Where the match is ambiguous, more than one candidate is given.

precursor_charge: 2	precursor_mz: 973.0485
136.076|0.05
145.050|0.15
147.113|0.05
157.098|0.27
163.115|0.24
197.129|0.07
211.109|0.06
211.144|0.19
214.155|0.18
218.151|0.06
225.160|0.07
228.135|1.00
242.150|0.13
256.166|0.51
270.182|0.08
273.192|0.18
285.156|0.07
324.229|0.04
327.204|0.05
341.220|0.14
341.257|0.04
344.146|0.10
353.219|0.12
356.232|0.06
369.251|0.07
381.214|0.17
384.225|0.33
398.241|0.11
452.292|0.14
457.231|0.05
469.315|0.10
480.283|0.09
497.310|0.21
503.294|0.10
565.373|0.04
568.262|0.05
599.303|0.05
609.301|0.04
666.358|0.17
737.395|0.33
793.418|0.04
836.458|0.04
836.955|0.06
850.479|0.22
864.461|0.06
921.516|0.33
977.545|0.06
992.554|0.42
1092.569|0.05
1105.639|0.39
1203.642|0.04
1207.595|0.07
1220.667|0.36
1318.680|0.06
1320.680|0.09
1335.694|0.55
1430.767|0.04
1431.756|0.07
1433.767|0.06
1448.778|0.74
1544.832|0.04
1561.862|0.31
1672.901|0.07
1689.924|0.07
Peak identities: y1+ (147.113), y2+ (218.151), y4+ (503.294), y5+ (666.358), y6+ (737.395), y7+ (850.479), y8+ (921.516), y9+ (992.554), y10+ (1105.639), y11+ (1220.667), y12+ (1335.694), y13+ (1448.778), y14+ (1561.862), y15+ (1689.924), b2+ (157.098), b3+ (256.166), b4+ (384.225), b5+ (497.310), y11-NH3+ (1203.642), y13-H2O+ (1430.767), y13-NH3+ (1431.756), y14-NH3+ (1544.832), y15-NH3+ (1672.901), y15-H2O++ (836.458), y15-NH3++ (836.955), b5-NH3+ (480.283), a4+ (356.232), a5+ (469.315), int. QI-CO (214.155), int. VQ (228.135), int. QI (242.150), int. VVQ (327.204), int. VQI (341.220), int. LDD (344.146), int. LAAL (369.251), int. ILDD (457.231), imm Y (136.076)
Ranking:
#1 GVVQILDDLAALAYREAK 99%
Modified residues: none | Precursor error: +7.4 ppm | Share of listed intensity explained: 77% | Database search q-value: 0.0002 | From protein: Viral histone-like protein (hupB, A0A0K2GIF8) | Location: 24-41

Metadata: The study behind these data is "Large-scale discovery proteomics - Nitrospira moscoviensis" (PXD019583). Taxon: Nitrospira moscoviensis. For digestion, trypsin was used. The experiment used Q Exactive as its mass spectrometer.